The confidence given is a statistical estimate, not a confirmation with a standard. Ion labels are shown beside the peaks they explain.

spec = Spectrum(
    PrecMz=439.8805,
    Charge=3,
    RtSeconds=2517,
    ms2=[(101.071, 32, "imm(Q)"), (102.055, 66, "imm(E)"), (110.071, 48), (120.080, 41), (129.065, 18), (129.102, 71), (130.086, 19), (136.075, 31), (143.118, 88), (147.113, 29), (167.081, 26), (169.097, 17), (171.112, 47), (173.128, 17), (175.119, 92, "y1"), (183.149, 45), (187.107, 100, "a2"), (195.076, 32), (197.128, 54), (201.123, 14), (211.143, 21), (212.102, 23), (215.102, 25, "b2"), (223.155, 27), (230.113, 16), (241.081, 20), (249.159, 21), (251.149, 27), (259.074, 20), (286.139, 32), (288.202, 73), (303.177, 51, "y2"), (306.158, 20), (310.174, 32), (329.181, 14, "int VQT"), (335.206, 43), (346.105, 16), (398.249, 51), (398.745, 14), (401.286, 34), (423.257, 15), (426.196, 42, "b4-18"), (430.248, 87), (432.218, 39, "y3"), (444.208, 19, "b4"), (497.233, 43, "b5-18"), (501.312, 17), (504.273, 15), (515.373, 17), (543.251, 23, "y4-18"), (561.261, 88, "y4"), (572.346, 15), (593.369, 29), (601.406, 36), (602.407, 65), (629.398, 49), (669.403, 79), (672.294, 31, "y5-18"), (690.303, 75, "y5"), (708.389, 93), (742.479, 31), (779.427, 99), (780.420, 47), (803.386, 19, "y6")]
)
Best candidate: DVQTALEEEQR
Estimated probability: 99%
Mods: none
Precursor error: -0.9 ppm
Explained intensity: 30%
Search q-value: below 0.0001
Precursor neutral mass: 1316.620 Da
Stretches of unproven order: D1-V2, Q3-T4
Likely co-fragmented peptide: VADGLLYK (2+, m/z 439.75): 147.113: y1 | 171.112: b2 | 286.139: b3 | 310.174: y2 | 423.257: y3 | 708.389: y6 | 779.427: y7

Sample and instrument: The sample was prepared from Nasonia vitripennis. Proteolysis: trypsin. Analysis was carried out on Q Exactive HF.